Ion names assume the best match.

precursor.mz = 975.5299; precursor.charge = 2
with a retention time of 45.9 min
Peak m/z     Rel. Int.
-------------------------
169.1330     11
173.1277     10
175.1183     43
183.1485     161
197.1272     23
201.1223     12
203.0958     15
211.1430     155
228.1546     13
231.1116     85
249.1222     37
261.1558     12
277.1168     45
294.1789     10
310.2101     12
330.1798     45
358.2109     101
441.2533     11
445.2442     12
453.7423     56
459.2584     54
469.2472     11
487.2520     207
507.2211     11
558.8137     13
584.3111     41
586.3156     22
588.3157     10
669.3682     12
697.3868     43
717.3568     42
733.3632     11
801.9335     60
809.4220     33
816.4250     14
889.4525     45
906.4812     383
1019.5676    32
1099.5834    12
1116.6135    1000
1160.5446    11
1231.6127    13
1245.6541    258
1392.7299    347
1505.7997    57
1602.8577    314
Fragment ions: 175.12 is y1 +R; 584.31 is y4 +YFV; 809.42 is y6 +PQ; 906.48 is y7 +P; 1019.57 is y8 +L; 1116.61 is y9 +P; 558.81 is y9^2+; 1245.65 is y10 +E; 1392.73 is y11 +F; 1505.80 is y12 +I; 1602.86 is y13 +P; 801.93 is y13^2+; 249.12 is b2 +FT; 445.24 is b4 +VP; 889.45 is y7-NH3; 1099.58 is y9-NH3; 231.11 is b2-H2O; 330.18 is b3-H2O; 816.43 is b7-H2O; 169.13 is VP-CO internal; 173.13 is TV-CO internal; 183.15 is PI-CO internal; 197.13 is VP internal; 201.12 is TV internal; 211.14 is PI internal; 277.12 is FE internal; 310.21 is VPI internal; 358.21 is PIF internal; 487.25 is PIFE internal; 697.39 is PIFEPL internal
Sequences that fit:
1. FTVPIFEPLPPQYFVR [very strong]
PTMs: none; Molecular formula: C98H140N20O22; Monoisotopic mass: 1949.0451 Da; Precursor mass error: +0.1 ppm; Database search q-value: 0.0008; Peptide ends: one end was not made by the enzyme; Order not fixed by the main ion series: F1-T2, P11-Q12, Y13-V15

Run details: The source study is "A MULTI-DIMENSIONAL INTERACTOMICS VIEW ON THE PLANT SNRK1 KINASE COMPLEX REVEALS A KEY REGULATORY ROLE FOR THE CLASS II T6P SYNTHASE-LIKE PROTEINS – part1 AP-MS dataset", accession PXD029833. The sample was sourced from Arabidopsis thaliana. Proteins were digested with trypsin.